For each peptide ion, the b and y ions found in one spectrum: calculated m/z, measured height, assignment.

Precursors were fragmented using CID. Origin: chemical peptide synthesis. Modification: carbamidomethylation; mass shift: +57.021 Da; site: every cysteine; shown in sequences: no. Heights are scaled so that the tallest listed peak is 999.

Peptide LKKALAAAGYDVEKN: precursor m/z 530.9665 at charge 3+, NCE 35
1) 185.644; 10 [b3++]
2) 221.163; 20 [b4++]
3) 242.186; 40 [b2+]
4) 245.137; 10 [y4++]
5) 261.156; 70 [y2+]
6) 277.705; 10 [b5++]
7) 302.650; 10 [y5++]
8) 313.223; 60 [b6++]
9) 348.742; 100 [b7++]
10) 370.281; 100 [b3+]
11) 384.182; 360 [y6++]
12) 390.198; 100 [y3+]
13) 412.693; 130 [y7++]
14) 441.318; 50 [b4+]
15) 448.211; 100 [y8++]
16) 483.730; 80 [y9++]
17) 489.267; 220 [y4+]
18) 494.303; 390 [b10++]
19) 519.249; 300 [y10++]
20) 551.816; 280 [b11++]
21) 554.402; 60 [b5+]
22) 575.791; 30 [y11++]
23) 601.351; 220 [b12++]
24) 604.294; 400 [y5+]
25) 611.309; 50 [y12++]
26) 625.440; 190 [b6+]
27) 665.872; 450 [b13++]
28) 675.357; 190 [y13++]
29) 696.477; 200 [b7+]
30) 729.919; 999 [b14++]
31) 739.404; 120 [y14++]
32) 767.357; 230 [y6+]
33) 824.535; 430 [b9+]
34) 895.416; 80 [y8+]
35) 966.453; 10 [y9+]
36) 987.599; 10 [b10+]
37) 1102.625; 10 [b11+]

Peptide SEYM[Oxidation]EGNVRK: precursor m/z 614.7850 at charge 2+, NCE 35
1) 217.082; 71 [b2+]
2) 303.214; 71 [y2+]
3) 380.145; 71 [b3+]
4) 402.282; 71 [y3+]
5) 425.216; 36 [y7++]
6) 506.748; 999 [y8++]
7) 516.325; 71 [y4+]
8) 527.181; 71 [b4+]
9) 541.732; 71 [b9++]
10) 571.269; 571 [y9++]
11) 573.347; 392 [y5+]
12) 702.389; 250 [y6+]
13) 849.425; 107 [y7+]
14) 1012.488; 107 [y8+]
15) 1082.457; 71 [b9+]

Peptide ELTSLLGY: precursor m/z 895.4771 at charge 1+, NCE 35
1) 344.182; 20 [b3+]
2) 352.187; 30 [y3+]
3) 431.214; 80 [b4+]
4) 465.271; 90 [y4+]
5) 544.298; 380 [b5+]
6) 552.303; 40 [y5+]
7) 653.350; 60 [y6+]
8) 657.382; 779 [b6+]
9) 714.403; 999 [b7+]

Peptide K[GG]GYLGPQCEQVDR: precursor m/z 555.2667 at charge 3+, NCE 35
1) 175.119; 100 [y1+]
2) 259.140; 40 [y4++]
3) 290.146; 360 [y2+]
4) 300.167; 60 [b2+]
5) 323.661; 30 [y5++]
6) 365.698; 100 [b6++]
7) 389.214; 470 [y3+]
8) 403.677; 410 [y6++]
9) 429.727; 749 [b7++]
10) 463.230; 220 [b3+]
11) 467.706; 30 [y7++]
12) 509.742; 519 [b8++]
13) 516.232; 929 [y8++]
14) 517.273; 809 [y4+]
15) 544.743; 719 [y9++]
16) 574.264; 350 [b9++]
17) 576.314; 819 [b4+]
18) 601.285; 210 [y10++]
19) 633.336; 999 [b5+]
20) 638.293; 330 [b10++]
21) 646.315; 659 [y5+]
22) 682.817; 60 [y11++]
23) 687.827; 400 [b11++]
24) 711.328; 50 [y12++]
25) 730.388; 30 [b6+]
26) 745.341; 360 [b12++]
27) 806.346; 989 [y6+]
28) 858.447; 240 [b7+]
29) 934.405; 80 [y7+]
30) 1018.477; 40 [b8+]
31) 1031.458; 20 [y8+]
32) 1147.520; 20 [b9+]

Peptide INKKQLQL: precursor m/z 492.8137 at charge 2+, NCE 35
1) 228.134; 110 [b2+]
2) 242.666; 160 [b4++]
3) 260.160; 60 [y2+]
4) 315.203; 30 [y5++]
5) 356.229; 30 [b3+]
6) 363.237; 40 [b6++]
7) 373.245; 40 [y3+]
8) 379.250; 140 [y6++]
9) 427.266; 639 [b7++]
10) 436.272; 999 [y7++]
11) 484.324; 989 [b4+]
12) 501.303; 20 [y4+]
13) 612.383; 80 [b5+]
14) 629.398; 200 [y5+]
15) 725.467; 160 [b6+]
16) 757.493; 260 [y6+]
17) 853.525; 60 [b7+]
18) 871.536; 30 [y7+]

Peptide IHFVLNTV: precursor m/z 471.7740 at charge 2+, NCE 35
1) 219.134; 250 [y2+]
2) 251.150; 90 [b2+]
3) 305.689; 10 [b5++]
4) 333.177; 170 [y3+]
5) 362.711; 20 [b6++]
6) 398.219; 70 [b3+]
7) 413.235; 999 [b7++]
8) 415.232; 20 [y7++]
9) 446.261; 110 [y4+]
10) 497.287; 220 [b4+]
11) 545.329; 30 [y5+]
12) 610.371; 400 [b5+]
13) 692.398; 40 [y6+]
14) 724.414; 430 [b6+]
15) 825.462; 549 [b7+]

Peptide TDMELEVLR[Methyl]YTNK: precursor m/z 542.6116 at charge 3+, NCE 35
1) 217.082; 120 [b2+]
2) 261.156; 10 [y2+]
3) 348.122; 70 [b3+]
4) 404.737; 20 [y6++]
5) 454.272; 50 [y7++]
6) 477.165; 50 [b4+]
7) 518.793; 160 [y8++]
8) 525.267; 60 [y4+]
9) 575.335; 350 [y9++]
10) 590.249; 10 [b5+]
11) 639.856; 360 [y10++]
12) 705.376; 999 [y11++]
13) 762.890; 160 [y12++]

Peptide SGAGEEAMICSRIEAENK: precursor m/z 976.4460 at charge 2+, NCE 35
1) 390.198; 48 [y3+]
2) 402.162; 60 [b5+]
3) 461.235; 277 [y4+]
4) 531.205; 84 [b6+]
5) 553.767; 24 [y9++]
6) 590.278; 144 [y5+]
7) 602.242; 120 [b7+]
8) 610.309; 48 [y10++]
9) 625.269; 48 [b12++]
10) 675.829; 84 [y11++]
11) 681.811; 120 [b13++]
12) 703.362; 108 [y6+]
13) 711.347; 241 [y12++]
14) 733.282; 265 [b8+]
15) 746.332; 156 [b14++]
16) 775.869; 325 [y13++]
17) 781.851; 169 [b15++]
18) 840.390; 132 [y14++]
19) 846.366; 325 [b9+]
20) 859.463; 193 [y7+]
21) 868.901; 433 [y15++]
22) 903.393; 433 [b17++]
23) 904.419; 301 [y16++]
24) 932.930; 554 [y17++]
25) 946.495; 819 [y8+]
26) 1006.397; 60 [b10+]
27) 1093.429; 48 [b11+]
28) 1106.526; 999 [y9+]
29) 1219.610; 470 [y10+]
30) 1249.530; 241 [b12+]
31) 1350.650; 470 [y11+]
32) 1362.614; 325 [b13+]
33) 1421.688; 530 [y12+]
34) 1491.657; 686 [b14+]
35) 1550.730; 193 [y13+]
36) 1562.694; 373 [b15+]
37) 1679.773; 24 [y14+]
38) 1691.736; 541 [b16+]
39) 1805.779; 132 [b17+]
40) 1807.831; 24 [y16+]

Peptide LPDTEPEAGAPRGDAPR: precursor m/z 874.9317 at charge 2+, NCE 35
1) 272.172; 20 [y2+]
2) 326.171; 10 [b3+]
3) 343.209; 350 [y3+]
4) 484.257; 70 [y10++]
5) 515.257; 20 [y5+]
6) 556.261; 30 [b5+]
7) 597.305; 360 [y12++]
8) 661.826; 30 [y13++]
9) 703.831; 30 [b14++]
10) 712.350; 999 [y14++]
11) 768.411; 30 [y7+]
12) 769.863; 609 [y15++]
13) 782.357; 50 [b7+]
14) 818.390; 50 [y16++]
15) 853.394; 30 [b8+]
16) 896.470; 20 [y9+]
17) 967.507; 80 [y10+]
18) 981.452; 10 [b10+]
19) 1193.602; 60 [y12+]
20) 1234.606; 20 [b12+]
21) 1406.655; 470 [b14+]
22) 1477.692; 20 [b15+]
23) 1574.745; 10 [b16+]

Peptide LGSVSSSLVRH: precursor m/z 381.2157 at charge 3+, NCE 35
1) 156.077; 140 [y1+]
2) 156.593; 11 [y2++]
3) 171.113; 140 [b2+]
4) 206.127; 21 [y3++]
5) 258.145; 32 [b3+]
6) 262.669; 54 [y4++]
7) 306.185; 54 [y5++]
8) 312.178; 97 [y2+]
9) 349.701; 75 [y6++]
10) 357.213; 54 [b4+]
11) 393.217; 204 [y7++]
12) 411.246; 183 [y3+]
13) 442.751; 161 [y8++]
14) 444.245; 21 [b5+]
15) 486.267; 741 [y9++]
16) 493.785; 32 [b10++]
17) 514.778; 999 [y10++]
18) 524.330; 54 [y4+]
19) 611.362; 21 [y5+]
20) 618.309; 21 [b7+]
21) 785.426; 21 [y7+]